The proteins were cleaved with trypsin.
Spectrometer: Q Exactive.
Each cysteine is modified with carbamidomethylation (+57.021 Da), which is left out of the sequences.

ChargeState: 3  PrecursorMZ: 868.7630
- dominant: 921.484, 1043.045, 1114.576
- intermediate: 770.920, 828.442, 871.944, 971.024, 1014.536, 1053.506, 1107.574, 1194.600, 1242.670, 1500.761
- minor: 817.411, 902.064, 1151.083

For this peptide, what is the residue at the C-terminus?
R, arginine.

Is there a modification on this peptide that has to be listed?
No modifications to list.

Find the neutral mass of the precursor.
(m/z − 1.00728) × 3 = 2603.267 Da.

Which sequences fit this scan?
SESSEGSVVSDAQVKPTVSPESLER
Match probability: 99%

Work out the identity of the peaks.
y7 817.41; y10 1114.58; y11 1242.67; y14++ 770.92; y15++ 828.44; y16++ 871.94; y17++ 921.48; y18++ 971.02; y19++ 1014.54; y20++ 1043.05; y21++ 1107.57; y22++ 1151.08; y23++ 1194.60

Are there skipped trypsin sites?
The peptide contains none.